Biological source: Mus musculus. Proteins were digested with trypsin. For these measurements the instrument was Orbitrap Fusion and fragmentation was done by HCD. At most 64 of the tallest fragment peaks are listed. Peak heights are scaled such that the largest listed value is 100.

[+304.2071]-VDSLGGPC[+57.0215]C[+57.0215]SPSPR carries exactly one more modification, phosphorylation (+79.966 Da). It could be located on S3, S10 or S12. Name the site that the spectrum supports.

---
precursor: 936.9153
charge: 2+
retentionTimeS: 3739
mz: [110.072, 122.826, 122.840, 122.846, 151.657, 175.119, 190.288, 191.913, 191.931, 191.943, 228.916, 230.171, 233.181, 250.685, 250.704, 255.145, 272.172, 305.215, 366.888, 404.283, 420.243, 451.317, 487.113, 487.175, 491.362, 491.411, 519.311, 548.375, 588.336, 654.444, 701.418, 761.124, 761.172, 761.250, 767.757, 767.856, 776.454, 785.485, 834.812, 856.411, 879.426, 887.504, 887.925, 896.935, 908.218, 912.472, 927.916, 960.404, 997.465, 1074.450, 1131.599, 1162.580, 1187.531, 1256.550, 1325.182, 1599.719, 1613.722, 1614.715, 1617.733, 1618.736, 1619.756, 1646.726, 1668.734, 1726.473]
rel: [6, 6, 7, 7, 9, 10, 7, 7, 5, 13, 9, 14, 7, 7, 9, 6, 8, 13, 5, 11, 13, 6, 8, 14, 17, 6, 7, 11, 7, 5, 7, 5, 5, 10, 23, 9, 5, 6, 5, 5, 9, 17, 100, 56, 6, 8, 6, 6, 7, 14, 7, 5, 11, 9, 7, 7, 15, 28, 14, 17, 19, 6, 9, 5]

ion(s): y8 at 960.404, y10 at 1074.450 and y11 at 1187.531 | fits: S3 | does not fit: S10. Checked against y8 at 960.404, y10 at 1074.450 and y11 at 1187.531: S3 fits, no fit for S12. With the modification at S3, the peptide reads [+304.2071]-VDS[+79.9663]LGGPC[+57.0215]C[+57.0215]SPSPR.

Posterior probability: 0.99
Fragment ions:
175.12	y1
272.17	y2
960.40	y8
1074.45	y10
1187.53	y11
404.28	b1
519.31	b2
856.41	b5
255.15	y2-NH3
1256.55	y12-H3PO4
588.34	b3-H3PO4
701.42	b4-H3PO4
887.93	precursor-H3PO4 2+
927.92	precursor-H2O 2+
305.22	cleaved tag